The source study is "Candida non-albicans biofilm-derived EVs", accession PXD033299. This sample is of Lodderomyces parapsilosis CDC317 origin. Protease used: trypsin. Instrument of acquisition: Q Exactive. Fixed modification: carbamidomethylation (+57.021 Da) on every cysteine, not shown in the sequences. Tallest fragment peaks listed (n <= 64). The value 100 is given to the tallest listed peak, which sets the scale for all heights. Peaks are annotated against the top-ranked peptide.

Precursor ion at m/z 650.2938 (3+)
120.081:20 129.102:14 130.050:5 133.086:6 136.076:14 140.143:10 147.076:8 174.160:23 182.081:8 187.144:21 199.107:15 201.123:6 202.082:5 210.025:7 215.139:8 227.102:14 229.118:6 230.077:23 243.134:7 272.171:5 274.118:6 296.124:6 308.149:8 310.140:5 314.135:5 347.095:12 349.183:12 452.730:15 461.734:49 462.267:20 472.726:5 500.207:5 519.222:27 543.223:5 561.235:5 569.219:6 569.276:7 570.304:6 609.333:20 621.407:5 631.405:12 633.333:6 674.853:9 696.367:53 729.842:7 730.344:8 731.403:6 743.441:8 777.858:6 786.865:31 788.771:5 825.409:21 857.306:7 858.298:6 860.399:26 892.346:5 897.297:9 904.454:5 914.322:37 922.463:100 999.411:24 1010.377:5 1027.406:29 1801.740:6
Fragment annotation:
| m/z | ion |
|---|---|
| 349.183 | y_3 |
| 462.267 | y_4 |
| 609.333 | y_5 |
| 696.367 | y_6 |
| 825.409 | y_7 |
| 922.463 | y_8 |
| 461.734 | y_8++ |
| 729.842 | y_13++ |
| 786.865 | y_14++ |
| 860.399 | y_15++ |
| 230.077 | b_2 |
| 857.306 | b_7 |
| 914.322 | b_8 |
| 1027.406 | b_9 |
| 904.454 | y_8-H2O |
| 452.730 | y_8-H2O++ |
| 777.858 | y_14-H2O++ |
| 897.297 | b_8-NH3 |
| 1010.377 | b_9-NH3 |
| 202.082 | a_2 |
| 999.411 | a_9 |
| 199.107 | internal-PE-CO |
| 201.123 | internal-IS |
| 227.102 | internal-PE |
| 296.124 | internal-PES-H2O |
| 314.135 | internal-PES |
| 120.081 | immonium F |
| 730.344 | y_13++ isotope |
Peptide call: DNFNSEQGLPESFISSR plus a sodium ion in place of a proton (+21.982 Da), site not determined
P(correct): 90%
Protein's organism: Candida parapsilosis
Precursor neutral mass: 1947.860 Da